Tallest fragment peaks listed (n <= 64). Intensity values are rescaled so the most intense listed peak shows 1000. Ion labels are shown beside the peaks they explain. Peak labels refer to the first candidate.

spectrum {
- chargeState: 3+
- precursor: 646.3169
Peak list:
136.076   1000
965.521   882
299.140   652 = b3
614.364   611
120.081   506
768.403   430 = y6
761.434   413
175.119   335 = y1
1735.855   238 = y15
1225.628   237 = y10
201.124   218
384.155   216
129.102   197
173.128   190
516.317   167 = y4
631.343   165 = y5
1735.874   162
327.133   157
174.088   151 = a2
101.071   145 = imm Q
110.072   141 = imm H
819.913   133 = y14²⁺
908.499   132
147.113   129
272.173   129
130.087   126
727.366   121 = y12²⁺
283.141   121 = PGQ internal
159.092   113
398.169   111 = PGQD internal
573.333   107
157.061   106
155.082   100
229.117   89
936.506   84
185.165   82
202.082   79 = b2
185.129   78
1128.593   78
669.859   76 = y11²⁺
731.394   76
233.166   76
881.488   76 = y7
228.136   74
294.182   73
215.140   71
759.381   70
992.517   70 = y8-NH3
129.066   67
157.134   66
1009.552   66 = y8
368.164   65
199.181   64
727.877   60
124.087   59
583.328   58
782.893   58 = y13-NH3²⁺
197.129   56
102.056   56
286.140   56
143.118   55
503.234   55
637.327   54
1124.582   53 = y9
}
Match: NSPGQDLTDQIHDLIDR - 0.99
Mods: none; Monoisotopic mass: 1935.9286 Da; Backbone bonds with an ion: 12 of 16; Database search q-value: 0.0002; From protein: Chitin synthase A (SMACR_01799, A0A8S9A0I3); Protein's organism: Sordaria macrospora; Precursor neutral mass: 1935.929 Da; Residues the ladder does not order: N1-S2, G4-Q5, L14-D16

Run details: This one is from Sordaria macrospora. Experimental condition: material: mycelium; medium: biomalt maize medium (BMM), liquid; time: 3 days growth; extract: anti-TagRFP-T pulldown, in-gel tryptic digest. Proteolysis was carried out with trypsin. Instrument: Q Exactive HF. Note that fragments of known charge are reported as if singly charged.